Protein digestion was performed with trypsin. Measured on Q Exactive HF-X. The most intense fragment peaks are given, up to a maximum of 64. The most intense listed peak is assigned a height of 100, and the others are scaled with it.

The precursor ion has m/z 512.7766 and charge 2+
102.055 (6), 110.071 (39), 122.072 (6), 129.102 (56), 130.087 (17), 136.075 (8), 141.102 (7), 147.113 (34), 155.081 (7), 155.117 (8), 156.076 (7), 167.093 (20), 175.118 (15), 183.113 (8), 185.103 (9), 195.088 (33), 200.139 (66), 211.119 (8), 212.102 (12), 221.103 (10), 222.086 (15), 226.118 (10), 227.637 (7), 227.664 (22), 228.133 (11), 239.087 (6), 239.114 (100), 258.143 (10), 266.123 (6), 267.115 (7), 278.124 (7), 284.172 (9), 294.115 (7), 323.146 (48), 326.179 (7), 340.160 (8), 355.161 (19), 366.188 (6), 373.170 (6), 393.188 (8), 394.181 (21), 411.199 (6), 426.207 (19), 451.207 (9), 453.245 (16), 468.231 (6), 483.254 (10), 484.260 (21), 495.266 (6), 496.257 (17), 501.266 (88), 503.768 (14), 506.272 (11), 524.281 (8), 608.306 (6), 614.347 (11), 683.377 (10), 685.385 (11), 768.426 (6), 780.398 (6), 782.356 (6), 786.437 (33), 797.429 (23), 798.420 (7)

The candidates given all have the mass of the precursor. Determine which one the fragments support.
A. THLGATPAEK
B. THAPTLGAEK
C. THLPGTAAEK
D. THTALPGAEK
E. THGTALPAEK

It's D: THTALPGAEK. Matching b and y ions: 3 for A, 3 for B, 4 for C, 9 for D and 3 for E.

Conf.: 99%
Annotation:
- imm(E), 102.06
- imm(H), 110.07
- y1-H2O, 129.10
- y1-NH3, 130.09
- y1, 147.11
- internal PG, 155.08
- a2, 211.12
- b2-H2O, 221.10
- internal PGA, 226.12
- b2, 239.11
- y2-H2O, 258.14
- b3, 340.16
- internal PGAE, 355.16
- b4-H2O, 393.19
- b4, 411.20
- y9-H2O²⁺, 453.25
- y5-H2O, 483.25
- y5, 501.27
- precursor-H2O²⁺, 503.77
- b5-H2O, 506.27
- b5, 524.28
- y6, 614.35
- y7, 685.39
- y8-H2O, 768.43
- y8, 786.44